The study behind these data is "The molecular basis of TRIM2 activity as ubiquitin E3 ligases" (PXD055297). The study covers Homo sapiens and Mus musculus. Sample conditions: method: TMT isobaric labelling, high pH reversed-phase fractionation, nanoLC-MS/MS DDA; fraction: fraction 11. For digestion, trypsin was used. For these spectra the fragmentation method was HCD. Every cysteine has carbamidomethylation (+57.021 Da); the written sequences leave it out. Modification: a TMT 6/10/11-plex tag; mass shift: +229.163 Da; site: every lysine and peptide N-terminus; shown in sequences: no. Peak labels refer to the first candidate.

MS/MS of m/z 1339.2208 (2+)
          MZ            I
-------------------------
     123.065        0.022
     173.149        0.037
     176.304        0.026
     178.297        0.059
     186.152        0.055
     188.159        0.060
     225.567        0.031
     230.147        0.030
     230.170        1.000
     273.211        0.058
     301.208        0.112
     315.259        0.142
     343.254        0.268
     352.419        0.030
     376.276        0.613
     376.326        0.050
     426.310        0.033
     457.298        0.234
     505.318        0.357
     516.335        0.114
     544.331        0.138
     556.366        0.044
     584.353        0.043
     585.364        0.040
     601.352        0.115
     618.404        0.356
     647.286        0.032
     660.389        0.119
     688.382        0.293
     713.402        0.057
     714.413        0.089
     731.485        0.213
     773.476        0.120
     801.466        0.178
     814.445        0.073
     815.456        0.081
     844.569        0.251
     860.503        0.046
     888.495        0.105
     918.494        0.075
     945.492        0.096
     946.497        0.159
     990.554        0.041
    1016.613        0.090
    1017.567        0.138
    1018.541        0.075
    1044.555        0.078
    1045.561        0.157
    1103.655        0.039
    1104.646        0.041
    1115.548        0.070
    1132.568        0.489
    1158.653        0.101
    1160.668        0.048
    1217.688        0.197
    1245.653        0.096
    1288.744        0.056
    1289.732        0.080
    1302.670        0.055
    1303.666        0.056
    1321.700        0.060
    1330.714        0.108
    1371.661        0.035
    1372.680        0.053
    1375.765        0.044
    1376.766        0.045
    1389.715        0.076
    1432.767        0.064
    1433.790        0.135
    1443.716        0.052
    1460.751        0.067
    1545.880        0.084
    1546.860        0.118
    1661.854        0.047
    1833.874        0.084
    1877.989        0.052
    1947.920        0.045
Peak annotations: {"376.276": "y1", "505.318": "y2", "618.404": "y3", "731.485": "y4", "844.569": "y5", "1016.613": "y7", "1103.655": "y8", "1160.668": "y9", "1217.688": "y10", "1288.744": "y11", "1375.765": "y12", "1432.767": "y13", "1545.880": "y14", "343.254": "b1", "457.298": "b2", "544.331": "b3", "601.352": "b4", "688.382": "b5", "801.466": "b6", "888.495": "b7", "1132.568": "b9", "1245.653": "b10", "1302.670": "b11", "1389.715": "b12", "1460.751": "b13", "1833.874": "b18", "1115.548": "b9-NH3", "1372.680": "b12-NH3", "1443.716": "b13-NH3", "315.259": "a1", "516.335": "a3", "660.389": "a5", "773.476": "a6", "860.503": "a7", "1330.714": "parent-NH3 2+", "230.170": "intact tag", "1303.666": "b11 iso1", "1376.766": "y12 iso1"}
First choice: LNSGSLSEDLGSAGGSGDIILEK
Probability correct: 0.99
Also possible: none found
Elemental formula: C108[13C]8H195N27[15N]2O42
Calculated mass: 2676.4223 Da
Mass error: +1.8 ppm
Backbone bonds with an ion: 20 of 22
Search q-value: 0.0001
Protein: Histone-lysine N-methyltransferase EHMT2 (Ehmt2, Q9Z148)
Species: Mus musculus
Measured neutral mass: 2676.427 Da
Order not fixed by the main ion series: E8-D9, G17-D18